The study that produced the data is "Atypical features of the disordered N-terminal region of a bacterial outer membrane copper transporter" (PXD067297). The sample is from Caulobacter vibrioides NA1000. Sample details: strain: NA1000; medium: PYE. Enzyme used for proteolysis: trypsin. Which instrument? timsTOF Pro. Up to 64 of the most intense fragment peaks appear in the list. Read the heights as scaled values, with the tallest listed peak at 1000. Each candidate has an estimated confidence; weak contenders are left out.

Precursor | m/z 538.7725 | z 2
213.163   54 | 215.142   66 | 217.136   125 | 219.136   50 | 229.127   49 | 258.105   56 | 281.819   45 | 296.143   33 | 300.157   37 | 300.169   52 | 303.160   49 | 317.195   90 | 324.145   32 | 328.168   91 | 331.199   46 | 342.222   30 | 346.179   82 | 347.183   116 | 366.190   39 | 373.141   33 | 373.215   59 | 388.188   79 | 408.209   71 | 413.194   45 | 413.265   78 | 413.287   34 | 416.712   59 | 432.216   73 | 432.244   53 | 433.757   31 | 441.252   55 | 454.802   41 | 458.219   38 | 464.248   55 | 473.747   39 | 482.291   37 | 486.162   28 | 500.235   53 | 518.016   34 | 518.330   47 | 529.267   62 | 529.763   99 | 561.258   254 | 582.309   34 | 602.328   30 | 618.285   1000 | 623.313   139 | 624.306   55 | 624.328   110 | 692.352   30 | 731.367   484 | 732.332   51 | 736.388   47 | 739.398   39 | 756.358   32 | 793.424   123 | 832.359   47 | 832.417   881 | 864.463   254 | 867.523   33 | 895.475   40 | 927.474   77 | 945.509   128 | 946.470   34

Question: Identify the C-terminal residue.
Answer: R = arginine.

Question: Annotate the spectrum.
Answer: 317.195 = y3 | 432.216 = y4 | 561.258 = y5 | 618.285 = y6 | 731.367 = y7 | 366.190 = y7(2+) | 832.417 = y8 | 416.712 = y8(2+) | 945.509 = y9 | 346.179 = b3 | 229.127 = y2-NH3 | 300.169 = y3-NH3 | 927.474 = y9-H2O | 464.248 = y9-H2O(2+) | 328.168 = b3-H2O | 441.252 = b4-H2O | 217.136 = a2 | 529.763 = p-H2O(2+) | 300.157 = int LGE

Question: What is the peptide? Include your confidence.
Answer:
1. MLTLGEDAAR 99%

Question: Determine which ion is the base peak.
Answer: m/z 618.285, ion y6, the last 6 residues (GEDAAR), charge 1+.

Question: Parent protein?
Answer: FecCD-family transporter protein (CCNA_01250, A0A0H3C6W6), residues 229 to 238.